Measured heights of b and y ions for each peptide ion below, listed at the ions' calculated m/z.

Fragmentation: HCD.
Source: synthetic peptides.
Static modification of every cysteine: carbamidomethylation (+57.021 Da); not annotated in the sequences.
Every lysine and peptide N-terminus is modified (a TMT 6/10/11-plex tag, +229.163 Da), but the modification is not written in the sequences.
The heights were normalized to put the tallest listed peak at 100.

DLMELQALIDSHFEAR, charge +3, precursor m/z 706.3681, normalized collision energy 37
175.12 18 y(1)
246.16 12 y(2)
330.17 5 y(5)^2
345.20 3 b(1)
373.68 6 y(6)^2
375.20 5 y(3)
431.20 6 y(7)^2
458.28 15 b(2)
522.27 14 y(4)
544.28 3 y(9)^2
589.32 25 b(3)
659.33 4 y(5)
718.36 100 b(4)
746.36 32 y(6)
831.45 32 b(5)
861.38 40 y(7)
959.51 24 b(6)
974.47 31 y(8)
1030.54 25 b(7)
1087.55 22 y(9)
1143.63 5 b(8)
1158.59 18 y(10)
1286.65 4 y(11)

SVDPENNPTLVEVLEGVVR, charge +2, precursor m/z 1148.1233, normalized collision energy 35
175.12 9 y(1)
274.19 2 y(2)
317.20 12 b(1)
416.27 9 b(2)
430.28 14 y(4)
531.30 100 b(3)
559.32 2 y(5)
628.35 1 b(4)
672.40 4 y(6)
757.39 6 b(5)
771.47 8 y(7)
871.44 7 b(6)
900.51 6 y(8)
985.48 13 b(7)
999.58 6 y(9)
1112.67 4 y(10)
1183.58 2 b(9)
1213.72 3 y(11)
1296.66 3 b(10)
1310.77 23 y(12)
1395.73 3 b(11)
1424.81 7 y(13)
1524.77 3 b(12)
1538.85 7 y(14)
1623.84 1 b(13)
1667.90 2 y(15)
1764.95 59 y(16)
1865.97 1 b(15)
1879.98 3 y(17)
1979.04 2 y(18)

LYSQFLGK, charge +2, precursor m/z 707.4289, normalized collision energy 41
343.25 100 b(1)
376.28 28 y(1)
433.30 73 y(2)
506.32 48 b(2)
546.38 40 y(3)
593.35 38 b(3)
721.41 60 b(4)
821.51 7 y(5)
868.48 35 b(5)
908.54 21 y(6)
981.56 11 b(6)
1038.58 4 b(7)
1071.60 16 y(7)